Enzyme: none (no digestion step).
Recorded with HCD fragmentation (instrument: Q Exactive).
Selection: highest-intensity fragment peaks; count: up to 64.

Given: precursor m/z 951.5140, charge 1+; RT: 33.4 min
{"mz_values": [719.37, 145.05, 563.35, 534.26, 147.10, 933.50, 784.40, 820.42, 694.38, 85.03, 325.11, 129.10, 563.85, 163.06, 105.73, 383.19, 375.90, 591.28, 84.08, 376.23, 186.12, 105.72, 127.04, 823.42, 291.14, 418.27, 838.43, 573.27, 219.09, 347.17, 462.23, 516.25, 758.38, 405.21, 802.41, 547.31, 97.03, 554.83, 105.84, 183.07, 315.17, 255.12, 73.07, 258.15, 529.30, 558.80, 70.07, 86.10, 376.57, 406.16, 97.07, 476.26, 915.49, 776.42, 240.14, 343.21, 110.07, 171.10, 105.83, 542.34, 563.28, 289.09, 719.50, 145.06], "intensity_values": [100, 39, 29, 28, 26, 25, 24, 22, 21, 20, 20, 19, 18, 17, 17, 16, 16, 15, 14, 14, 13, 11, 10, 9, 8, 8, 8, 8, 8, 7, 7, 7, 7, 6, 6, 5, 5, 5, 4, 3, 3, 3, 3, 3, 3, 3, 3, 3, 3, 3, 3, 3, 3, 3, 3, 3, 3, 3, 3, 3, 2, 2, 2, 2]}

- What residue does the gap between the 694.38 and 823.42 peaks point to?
  Here the gap is 129.04, a match for glutamate (E) with its residue mass of 129.04.

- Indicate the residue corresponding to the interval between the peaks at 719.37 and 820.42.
  The observed gap, 101.05, agrees with the residue mass of threonine (T), 101.05.

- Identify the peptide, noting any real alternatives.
  KEFEGKTL - 99%

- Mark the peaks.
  {"immonium K-17": 84.08, "immonium L/I": 86.10, "b2": 258.15, "internal EGK": 315.17, "b3": 405.21, "internal EFE": 406.16, "y4": 418.27, "internal FEGK": 462.23, "b4-18": 516.25, "y5-18": 529.30, "b4": 534.26, "y5": 547.31, "b5-18": 573.27, "b5": 591.28, "y6": 694.38, "b6": 719.37, "b7-18": 802.41, "b7": 820.42, "y7": 823.42, "parent-18": 933.50}